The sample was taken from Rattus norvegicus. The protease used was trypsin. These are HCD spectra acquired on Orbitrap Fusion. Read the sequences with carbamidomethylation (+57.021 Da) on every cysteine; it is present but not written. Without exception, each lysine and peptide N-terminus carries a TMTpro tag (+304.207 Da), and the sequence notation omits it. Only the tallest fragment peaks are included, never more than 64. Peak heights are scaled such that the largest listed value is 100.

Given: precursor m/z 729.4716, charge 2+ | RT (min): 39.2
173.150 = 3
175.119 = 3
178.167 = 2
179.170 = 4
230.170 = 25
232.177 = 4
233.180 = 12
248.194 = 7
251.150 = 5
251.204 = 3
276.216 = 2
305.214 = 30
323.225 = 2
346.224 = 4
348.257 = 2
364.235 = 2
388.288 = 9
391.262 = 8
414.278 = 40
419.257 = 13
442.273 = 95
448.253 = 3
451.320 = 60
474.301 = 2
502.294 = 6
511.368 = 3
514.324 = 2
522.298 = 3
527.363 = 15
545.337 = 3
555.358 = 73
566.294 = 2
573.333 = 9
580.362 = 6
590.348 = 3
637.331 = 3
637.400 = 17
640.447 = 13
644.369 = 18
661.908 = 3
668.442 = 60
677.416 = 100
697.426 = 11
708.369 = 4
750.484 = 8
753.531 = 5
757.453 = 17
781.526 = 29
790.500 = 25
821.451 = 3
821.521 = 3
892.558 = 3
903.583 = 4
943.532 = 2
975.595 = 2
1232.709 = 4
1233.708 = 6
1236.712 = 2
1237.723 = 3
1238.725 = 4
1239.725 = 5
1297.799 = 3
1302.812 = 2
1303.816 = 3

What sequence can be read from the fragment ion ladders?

Precursor at m/z 729.4716 and 2+, hence neutral mass 1456.929 Da.

y ions: C-terminus first, starting mass water plus a proton (19.018):
y1 451.320: +432.302 = K(+304.21)
y2 580.362: +129.042 = E
y3 677.416: +97.054 = P
y4 790.500: +113.084 = L/I
y5 903.583: +113.083 = L/I
End of the y ladder to MH+: 554.35 = possibly H + L/I, after taking off the terminal +304.21 (order not shown)

The b-ion series, read from the N-terminus, with a start of 1.007 (one proton):
b1 442.273: +441.266 = H with the terminal +304.21
b2 555.358: +113.085 = L/I
b3 668.442: +113.084 = L/I
b4 781.526: +113.084 = L/I
What is left from the last b ion to MH+ less water: 658.40 = a gap (residues unknown)

Matched to HLILPEK, 1456.926 Da calc. The steps do not tell L from I, so the letters chosen there are not shown by the ladders.

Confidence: 98%
Identified fragments: {"451.320": "y1", "580.362": "y2", "677.416": "y3", "790.500": "y4", "903.583": "y5", "442.273": "b1", "555.358": "b2", "668.442": "b3", "781.526": "b4", "391.262": "b4^2", "414.278": "a1", "527.363": "a2", "640.447": "a3", "753.531": "a4", "305.214": "intact tag"}